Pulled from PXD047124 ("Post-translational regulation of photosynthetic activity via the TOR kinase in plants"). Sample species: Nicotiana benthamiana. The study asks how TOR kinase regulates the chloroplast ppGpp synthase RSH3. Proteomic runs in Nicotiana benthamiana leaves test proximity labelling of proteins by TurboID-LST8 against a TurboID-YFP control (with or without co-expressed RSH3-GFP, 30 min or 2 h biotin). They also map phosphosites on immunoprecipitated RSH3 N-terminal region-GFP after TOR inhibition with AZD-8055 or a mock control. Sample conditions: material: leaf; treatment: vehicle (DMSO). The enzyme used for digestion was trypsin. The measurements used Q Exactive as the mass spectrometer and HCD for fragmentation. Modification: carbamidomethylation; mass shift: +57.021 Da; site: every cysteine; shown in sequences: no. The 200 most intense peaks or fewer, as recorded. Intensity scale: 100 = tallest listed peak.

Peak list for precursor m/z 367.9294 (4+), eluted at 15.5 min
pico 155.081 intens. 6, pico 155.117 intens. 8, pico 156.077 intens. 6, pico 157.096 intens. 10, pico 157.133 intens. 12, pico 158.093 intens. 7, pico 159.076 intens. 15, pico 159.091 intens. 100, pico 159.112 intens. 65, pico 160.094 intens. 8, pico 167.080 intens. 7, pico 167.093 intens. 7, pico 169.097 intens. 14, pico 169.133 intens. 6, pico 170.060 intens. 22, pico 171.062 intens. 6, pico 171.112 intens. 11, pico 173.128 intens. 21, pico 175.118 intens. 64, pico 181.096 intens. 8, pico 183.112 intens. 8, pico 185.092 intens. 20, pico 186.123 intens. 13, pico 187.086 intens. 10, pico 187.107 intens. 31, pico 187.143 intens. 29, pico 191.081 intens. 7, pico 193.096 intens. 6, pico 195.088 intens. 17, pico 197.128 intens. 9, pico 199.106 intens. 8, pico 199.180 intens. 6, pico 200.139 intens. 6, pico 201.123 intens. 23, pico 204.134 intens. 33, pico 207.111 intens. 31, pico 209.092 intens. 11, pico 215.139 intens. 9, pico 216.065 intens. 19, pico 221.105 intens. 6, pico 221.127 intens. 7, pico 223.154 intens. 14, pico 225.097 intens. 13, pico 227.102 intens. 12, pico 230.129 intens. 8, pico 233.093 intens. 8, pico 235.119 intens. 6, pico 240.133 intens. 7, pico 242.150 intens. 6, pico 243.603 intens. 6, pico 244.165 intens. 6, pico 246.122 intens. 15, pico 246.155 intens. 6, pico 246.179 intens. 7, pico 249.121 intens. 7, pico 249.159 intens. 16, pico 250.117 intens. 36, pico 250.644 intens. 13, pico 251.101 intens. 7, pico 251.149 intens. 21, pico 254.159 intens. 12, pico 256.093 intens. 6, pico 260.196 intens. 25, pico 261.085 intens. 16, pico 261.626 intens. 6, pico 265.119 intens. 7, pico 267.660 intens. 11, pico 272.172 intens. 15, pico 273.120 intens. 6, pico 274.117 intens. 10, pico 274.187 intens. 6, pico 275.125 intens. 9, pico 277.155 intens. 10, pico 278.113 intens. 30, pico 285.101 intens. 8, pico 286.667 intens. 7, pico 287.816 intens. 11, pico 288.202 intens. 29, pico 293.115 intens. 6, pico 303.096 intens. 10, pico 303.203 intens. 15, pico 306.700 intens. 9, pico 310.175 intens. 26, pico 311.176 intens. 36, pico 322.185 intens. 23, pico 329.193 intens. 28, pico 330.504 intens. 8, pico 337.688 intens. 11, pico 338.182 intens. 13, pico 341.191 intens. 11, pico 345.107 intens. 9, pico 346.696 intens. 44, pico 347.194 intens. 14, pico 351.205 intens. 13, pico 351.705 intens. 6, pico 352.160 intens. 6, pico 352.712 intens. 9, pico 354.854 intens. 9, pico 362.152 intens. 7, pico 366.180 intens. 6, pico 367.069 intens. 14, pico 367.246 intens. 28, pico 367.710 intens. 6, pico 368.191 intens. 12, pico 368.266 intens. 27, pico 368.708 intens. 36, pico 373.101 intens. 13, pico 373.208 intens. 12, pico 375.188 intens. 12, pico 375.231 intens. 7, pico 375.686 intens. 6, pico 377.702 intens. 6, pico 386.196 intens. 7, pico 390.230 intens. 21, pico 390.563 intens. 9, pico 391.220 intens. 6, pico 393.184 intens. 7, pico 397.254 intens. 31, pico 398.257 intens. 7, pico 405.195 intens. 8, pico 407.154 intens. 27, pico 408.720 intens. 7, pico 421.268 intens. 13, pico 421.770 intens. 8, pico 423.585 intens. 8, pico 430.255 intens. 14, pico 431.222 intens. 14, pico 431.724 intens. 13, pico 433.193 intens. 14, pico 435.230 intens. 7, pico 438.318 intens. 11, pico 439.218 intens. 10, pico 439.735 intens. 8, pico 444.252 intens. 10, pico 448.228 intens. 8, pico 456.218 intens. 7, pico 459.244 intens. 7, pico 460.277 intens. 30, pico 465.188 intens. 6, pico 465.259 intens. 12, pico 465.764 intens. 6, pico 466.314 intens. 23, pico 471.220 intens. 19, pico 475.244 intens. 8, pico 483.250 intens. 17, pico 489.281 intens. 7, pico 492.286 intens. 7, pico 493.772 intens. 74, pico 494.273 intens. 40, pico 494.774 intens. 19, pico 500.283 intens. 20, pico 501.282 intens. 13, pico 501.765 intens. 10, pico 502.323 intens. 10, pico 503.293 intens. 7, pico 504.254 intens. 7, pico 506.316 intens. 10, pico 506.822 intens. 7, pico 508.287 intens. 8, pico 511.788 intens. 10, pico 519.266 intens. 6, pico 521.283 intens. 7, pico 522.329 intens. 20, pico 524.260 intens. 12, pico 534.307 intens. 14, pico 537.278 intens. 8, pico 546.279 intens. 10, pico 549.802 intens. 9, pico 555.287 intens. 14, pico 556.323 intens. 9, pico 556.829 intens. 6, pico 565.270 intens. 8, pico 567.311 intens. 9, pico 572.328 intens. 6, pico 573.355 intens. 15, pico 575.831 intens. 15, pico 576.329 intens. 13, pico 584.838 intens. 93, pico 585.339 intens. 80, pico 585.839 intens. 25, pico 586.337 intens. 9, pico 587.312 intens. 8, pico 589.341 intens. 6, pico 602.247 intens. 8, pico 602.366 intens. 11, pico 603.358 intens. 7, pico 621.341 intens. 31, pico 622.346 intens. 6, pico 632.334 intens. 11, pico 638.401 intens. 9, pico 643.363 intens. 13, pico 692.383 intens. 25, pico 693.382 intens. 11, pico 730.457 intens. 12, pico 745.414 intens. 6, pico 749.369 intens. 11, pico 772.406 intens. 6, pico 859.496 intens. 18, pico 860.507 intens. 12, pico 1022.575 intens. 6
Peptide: NYEPSWASHHIK - 99%
PTMs: none | Formula: C67H93N19O19 | Theoretical neutral mass: 1467.6895 Da | Error: -0.7 ppm | Matched intensity: 19% | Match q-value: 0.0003 | Residues the ladder does not order: N1-Y2, I11-K12
Assignments:
260.196: y2+
397.254: y3+
267.660: y4++
621.341: y5+
311.176: y5++
692.383: y6+
346.696: y6++
439.735: y7++
483.250: y8++
354.854: y9+++
278.113: b2+
407.154: b3+
337.688: y6-H2O++
338.182: y6-NH3++
431.222: y7-NH3++
261.085: b2-NH3+
250.117: a2+
433.193: int. ASHH
159.091: immonium W
160.094: immonium W M+1
347.194: y6++ M+1
398.257: y3+ M+1
431.724: y7-NH3++ M+1
622.346: y5+ M+1
693.382: y6+ M+1